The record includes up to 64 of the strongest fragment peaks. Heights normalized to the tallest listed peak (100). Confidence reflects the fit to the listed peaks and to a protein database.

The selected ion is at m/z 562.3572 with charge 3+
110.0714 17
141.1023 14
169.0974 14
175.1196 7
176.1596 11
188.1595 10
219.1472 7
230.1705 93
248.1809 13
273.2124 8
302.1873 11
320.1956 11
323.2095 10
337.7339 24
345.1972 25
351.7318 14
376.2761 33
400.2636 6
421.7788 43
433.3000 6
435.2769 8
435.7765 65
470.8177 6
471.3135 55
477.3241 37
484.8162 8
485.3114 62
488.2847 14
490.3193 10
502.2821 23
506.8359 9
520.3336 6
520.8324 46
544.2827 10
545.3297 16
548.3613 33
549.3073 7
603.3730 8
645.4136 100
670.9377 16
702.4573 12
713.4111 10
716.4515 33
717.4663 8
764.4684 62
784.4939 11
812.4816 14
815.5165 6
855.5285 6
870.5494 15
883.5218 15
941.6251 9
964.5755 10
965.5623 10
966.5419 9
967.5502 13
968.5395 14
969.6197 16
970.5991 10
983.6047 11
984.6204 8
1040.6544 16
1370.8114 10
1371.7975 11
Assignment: [TMT6plex]-DK[TMT6plex]PAVAPATK[TMT6plex]
Probability correct: 99%
Other possibilities: nothing close
Mass error: +0.3 ppm; Share of listed intensity explained: 54%; Bond coverage: 8 of 9; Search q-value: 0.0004; Stretches of unproven order: P3-A4
Fragment annotation: 141.10 PA-CO internal | 169.10 PA internal | 230.17 cleaved tag | 323.21 y4(2+) | 345.20 b1 | 351.73 b2(2+) | 376.28 y1 | 435.78 b4(2+) | 477.32 y2 | 485.31 b5(2+) | 520.83 b6(2+) | 548.36 y3 | 645.41 y4 | 670.94 y9(2+) | 702.46 b2 | 716.45 y5 | 815.52 y6 | 870.55 b4 | 941.63 a5 | 969.62 b5 | 983.60 y8 | 1040.65 b6

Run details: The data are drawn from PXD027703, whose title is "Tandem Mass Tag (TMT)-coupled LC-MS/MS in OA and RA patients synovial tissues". The sample comes from Homo sapiens. Recorded for this sample: run type: fraction series; material: synovial tissue; mixed groups: rheumatoid arthritis pools and osteoarthritis pools; extract: high pH reversed-phase peptide fraction. Enzyme used for proteolysis: trypsin. MS2 spectra: HCD, acquired on Q Exactive.